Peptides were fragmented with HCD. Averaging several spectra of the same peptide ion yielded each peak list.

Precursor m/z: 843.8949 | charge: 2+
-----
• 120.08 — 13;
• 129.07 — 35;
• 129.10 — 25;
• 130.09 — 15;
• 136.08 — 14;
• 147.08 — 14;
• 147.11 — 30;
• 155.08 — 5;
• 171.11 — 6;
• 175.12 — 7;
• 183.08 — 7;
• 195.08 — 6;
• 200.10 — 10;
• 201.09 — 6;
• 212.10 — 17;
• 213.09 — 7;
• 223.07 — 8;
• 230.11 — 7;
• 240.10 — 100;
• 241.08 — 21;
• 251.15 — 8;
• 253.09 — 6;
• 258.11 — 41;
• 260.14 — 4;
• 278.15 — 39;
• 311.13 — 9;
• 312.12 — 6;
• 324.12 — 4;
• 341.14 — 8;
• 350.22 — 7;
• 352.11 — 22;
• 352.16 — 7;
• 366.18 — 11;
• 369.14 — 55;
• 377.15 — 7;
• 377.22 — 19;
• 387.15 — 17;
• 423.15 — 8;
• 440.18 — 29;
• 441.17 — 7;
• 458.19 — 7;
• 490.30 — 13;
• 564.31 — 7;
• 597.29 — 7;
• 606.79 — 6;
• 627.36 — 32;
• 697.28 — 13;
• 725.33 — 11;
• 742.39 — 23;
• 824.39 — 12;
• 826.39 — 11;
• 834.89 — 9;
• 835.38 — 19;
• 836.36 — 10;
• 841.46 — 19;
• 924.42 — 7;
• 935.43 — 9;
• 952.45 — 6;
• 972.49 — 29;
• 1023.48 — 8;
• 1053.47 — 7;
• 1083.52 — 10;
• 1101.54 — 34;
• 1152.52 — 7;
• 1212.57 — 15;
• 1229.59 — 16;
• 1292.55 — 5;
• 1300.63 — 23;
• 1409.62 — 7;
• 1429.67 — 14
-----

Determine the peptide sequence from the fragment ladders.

The precursor at m/z 843.8949 with charge 2+ has a neutral mass of 1685.775 Da.

y series, read from the C-terminus, beginning at water plus a proton (19.018):
y1 147.11: +128.09 = K
y2 278.15: +131.04 = M
y3 377.22: +99.07 = V
y4 490.30: +113.08 = L/I
y5 627.36: +137.06 = H
y6 742.39: +115.03 = D
y7 841.46: +99.07 = V
y8 972.49: +131.03 = M
y9 1101.54: +129.05 = E
y10 1229.59: +128.05 = Q
y11 1300.63: +71.04 = A
y12 1429.67: +129.04 = E
The last y ion falls 257.11 short of MH+, which corresponds to a gap that may be A + W, or E + Q (this step gives no order)

b ions, from the N-terminus, starting at a proton (1.007):
b2 258.11: +257.10 = a gap that may be A + W, or E + Q (this step gives no order)
b3 387.15: +129.04 = E
b4 458.19: +71.04 = A

Reading, N- to C-terminus: [257.10 Da]EAQEMVDHLVMK (unresolved stretches are given as masses). Any L could be I.

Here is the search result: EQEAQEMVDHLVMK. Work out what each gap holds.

Gap 257.10 -> EQ (257.101)
Peptide mass: 1685.775 Da (calculated).

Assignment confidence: very high
Assignments:
ion	m/z
y(1)-H2O	129.10
y(1)-NH3	130.09
y(1)	147.11
internal EA-H2O	183.08
internal AQ	200.10
internal EA	201.09
a(2)	230.11
b(2)-H2O	240.10
b(2)-NH3	241.08
internal HL	251.15
internal DH	253.09
b(2)	258.11
y(2)-H2O	260.14
y(2)	278.15
internal HLV	350.22
internal VDH	352.16
internal DHL	366.18
b(3)-H2O	369.14
y(3)	377.22
b(3)	387.15
b(4)-H2O	440.18
b(4)-H2O isotope	441.17
b(4)	458.19
y(4)	490.30
y(10)-NH3++	606.79
y(5)	627.36
b(6)-H2O	697.28
y(6)	742.39
prec-H2O++	834.89
prec-NH3++	835.38
y(7)	841.46
y(8)	972.49
y(9)-H2O	1083.52
y(9)	1101.54
y(10)-NH3	1212.57
y(10)	1229.59
b(11)-H2O	1292.55
y(11)	1300.63
b(12)	1409.62
y(12)	1429.67